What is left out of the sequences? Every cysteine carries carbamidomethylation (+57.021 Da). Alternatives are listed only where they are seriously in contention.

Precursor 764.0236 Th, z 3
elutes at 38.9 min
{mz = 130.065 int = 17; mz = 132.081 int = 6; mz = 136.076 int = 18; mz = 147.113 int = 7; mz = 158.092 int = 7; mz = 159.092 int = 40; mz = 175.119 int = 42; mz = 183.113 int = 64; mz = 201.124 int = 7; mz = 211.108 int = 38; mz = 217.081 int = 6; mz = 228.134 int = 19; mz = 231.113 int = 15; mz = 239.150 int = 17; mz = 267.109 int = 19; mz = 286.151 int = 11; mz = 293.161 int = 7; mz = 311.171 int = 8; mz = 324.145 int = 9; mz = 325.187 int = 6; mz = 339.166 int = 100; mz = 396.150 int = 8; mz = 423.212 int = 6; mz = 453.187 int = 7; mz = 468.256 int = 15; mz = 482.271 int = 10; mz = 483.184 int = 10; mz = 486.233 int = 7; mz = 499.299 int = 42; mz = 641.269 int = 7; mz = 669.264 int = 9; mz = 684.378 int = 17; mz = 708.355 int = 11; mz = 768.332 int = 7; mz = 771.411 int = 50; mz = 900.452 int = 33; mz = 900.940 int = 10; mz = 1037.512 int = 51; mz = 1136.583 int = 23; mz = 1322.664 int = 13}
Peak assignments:
y1 +R: 175.119
y4 +PVQ: 499.299
y6 +GQ: 684.378
y7 +S: 771.411
y8 +E: 900.452
y9 +H: 1037.512
y10 +V: 1136.583
y11 +W: 1322.664
b2 +(-17.03)-QV: 211.108
b3 +Q: 339.166
b4 +F: 486.233
y1-NH3: 158.092
y2-NH3: 286.151
y4-NH3: 482.271
a2: 183.113
a3: 311.171
internal-SE: 217.081
internal-VQ: 228.134
internal-EH: 267.109
internal-HW: 324.145
internal-QPV: 325.187
internal-EEH: 396.150
internal-HWV: 423.212
internal-EHW: 453.187
internal-SEEH: 483.184
immonium W: 159.092
Suggested sequence: (-17.03)-QVQFSEEHWVHESGQPVQR
Chance of being right: 0.99
Monoisotopic mass: 2289.0563 Da | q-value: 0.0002 | Order not shown by the fragments: Q1-V2, S5-H8, G14-Q15, P16-Q18

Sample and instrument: The sample was sourced from Equus caballus. Conditions of this sample: material: synovial fluid; health: osteoarthritis; extract: ProteoMiner low-abundance protein enrichment, on-bead tryptic digest. The digest was prepared with trypsin. The mass spectrometer was Q Exactive.